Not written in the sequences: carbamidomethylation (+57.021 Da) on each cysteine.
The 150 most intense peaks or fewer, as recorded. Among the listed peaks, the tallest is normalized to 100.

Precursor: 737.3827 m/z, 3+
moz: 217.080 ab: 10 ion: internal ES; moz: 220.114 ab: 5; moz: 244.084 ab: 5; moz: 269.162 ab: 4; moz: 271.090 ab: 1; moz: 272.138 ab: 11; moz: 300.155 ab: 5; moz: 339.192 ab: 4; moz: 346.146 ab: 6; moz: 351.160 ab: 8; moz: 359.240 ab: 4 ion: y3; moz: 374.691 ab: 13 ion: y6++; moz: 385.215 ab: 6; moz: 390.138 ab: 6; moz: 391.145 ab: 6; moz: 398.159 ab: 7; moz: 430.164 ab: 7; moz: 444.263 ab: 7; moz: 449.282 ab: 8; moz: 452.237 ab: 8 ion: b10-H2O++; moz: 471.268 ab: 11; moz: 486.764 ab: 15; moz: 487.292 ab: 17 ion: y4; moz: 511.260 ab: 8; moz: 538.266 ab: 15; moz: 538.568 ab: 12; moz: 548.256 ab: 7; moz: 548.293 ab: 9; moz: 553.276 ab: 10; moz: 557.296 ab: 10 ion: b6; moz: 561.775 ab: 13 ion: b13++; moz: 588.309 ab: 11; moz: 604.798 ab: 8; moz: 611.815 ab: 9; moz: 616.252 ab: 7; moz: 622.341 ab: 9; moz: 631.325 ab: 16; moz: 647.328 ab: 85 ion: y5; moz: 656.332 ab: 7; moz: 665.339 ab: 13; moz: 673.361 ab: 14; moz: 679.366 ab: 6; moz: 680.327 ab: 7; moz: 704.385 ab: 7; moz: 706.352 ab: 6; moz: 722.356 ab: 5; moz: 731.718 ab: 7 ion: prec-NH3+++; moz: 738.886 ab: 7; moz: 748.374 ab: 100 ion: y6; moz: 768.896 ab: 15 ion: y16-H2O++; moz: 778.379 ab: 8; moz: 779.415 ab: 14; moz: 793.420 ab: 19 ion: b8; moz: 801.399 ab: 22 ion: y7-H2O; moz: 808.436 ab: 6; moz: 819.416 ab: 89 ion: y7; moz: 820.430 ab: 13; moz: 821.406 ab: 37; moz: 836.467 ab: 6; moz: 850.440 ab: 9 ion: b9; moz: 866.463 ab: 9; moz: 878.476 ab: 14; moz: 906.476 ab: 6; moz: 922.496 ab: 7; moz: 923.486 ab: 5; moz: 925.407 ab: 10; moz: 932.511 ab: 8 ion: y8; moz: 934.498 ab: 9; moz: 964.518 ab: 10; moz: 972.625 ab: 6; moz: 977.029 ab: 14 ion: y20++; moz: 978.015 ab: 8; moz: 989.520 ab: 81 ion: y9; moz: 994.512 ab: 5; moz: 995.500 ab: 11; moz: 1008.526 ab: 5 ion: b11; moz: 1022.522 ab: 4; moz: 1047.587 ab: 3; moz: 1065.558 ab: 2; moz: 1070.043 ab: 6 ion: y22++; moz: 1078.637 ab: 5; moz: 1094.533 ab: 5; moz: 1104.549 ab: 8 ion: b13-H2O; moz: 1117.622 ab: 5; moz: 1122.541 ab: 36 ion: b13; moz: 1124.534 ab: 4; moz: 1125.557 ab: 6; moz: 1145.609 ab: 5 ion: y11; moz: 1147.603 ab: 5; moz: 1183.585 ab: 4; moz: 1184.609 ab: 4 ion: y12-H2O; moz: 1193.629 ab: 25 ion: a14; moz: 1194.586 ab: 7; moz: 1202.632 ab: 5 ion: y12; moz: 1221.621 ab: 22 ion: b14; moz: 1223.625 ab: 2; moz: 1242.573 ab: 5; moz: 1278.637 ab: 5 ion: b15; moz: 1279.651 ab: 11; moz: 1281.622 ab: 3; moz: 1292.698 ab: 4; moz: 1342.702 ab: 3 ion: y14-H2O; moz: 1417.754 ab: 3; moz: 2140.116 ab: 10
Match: AGESVLVHGASGGVGLATCQIAR 0.99
Chemical formula: C92H156N30O31S; Calculated mass: 2209.1273 Da; Precursor mass error: -0.5 ppm; Share of listed intensity explained: 52%; From protein: Quinone oxidoreductase (Cryz, P47199); Position in protein: 148-170

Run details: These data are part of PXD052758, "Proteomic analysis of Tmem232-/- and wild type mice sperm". The sample is from Mus musculus. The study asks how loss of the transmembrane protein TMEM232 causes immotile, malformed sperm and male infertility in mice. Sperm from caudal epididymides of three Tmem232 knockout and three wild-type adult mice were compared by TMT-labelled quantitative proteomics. Sample conditions: material: sperm from caudal epididymis; time: 8 weeks old; multiplexed genotypes: Tmem232 knockout and wild type. Enzyme used for proteolysis: trypsin. The mass spectrometer was timsTOF Pro. Peaks come from MaxQuant's processed lists, in which most multiply charged fragments are given as 1+.